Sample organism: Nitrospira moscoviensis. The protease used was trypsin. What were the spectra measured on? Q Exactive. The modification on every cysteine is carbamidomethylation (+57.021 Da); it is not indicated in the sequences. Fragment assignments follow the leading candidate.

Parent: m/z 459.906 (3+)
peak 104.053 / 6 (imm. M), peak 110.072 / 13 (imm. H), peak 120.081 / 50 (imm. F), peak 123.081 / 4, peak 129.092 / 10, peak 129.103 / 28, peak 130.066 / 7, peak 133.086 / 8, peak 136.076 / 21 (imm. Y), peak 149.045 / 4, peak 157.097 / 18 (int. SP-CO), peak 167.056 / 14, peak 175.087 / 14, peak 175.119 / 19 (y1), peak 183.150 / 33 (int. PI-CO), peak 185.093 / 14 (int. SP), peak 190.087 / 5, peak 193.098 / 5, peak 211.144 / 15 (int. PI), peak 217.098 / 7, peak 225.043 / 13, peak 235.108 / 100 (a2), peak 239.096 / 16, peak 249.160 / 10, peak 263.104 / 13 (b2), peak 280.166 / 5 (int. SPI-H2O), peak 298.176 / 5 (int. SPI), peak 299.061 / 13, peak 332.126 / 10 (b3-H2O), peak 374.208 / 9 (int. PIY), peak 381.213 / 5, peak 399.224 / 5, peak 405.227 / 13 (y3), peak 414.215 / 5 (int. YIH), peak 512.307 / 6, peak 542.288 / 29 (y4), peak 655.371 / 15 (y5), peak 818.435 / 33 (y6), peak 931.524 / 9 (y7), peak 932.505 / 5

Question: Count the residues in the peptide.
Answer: Peptide length = 11 residues.

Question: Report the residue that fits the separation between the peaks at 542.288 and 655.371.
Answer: The residue matching the gap of 113.083 is leucine or isoleucine (L/I), residue mass 113.084.

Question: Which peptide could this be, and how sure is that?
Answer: DFSPIYIHMVR
ID confidence: near certain, 99%

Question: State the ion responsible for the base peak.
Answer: The signal at m/z 235.108 corresponds to a2, namely the first 2 residues (DF), charge 1+, minus CO.

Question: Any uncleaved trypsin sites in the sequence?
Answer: None present.

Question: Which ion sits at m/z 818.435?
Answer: m/z 818.435 represents y6, namely the last 6 residues (YIHMVR), charge 1+.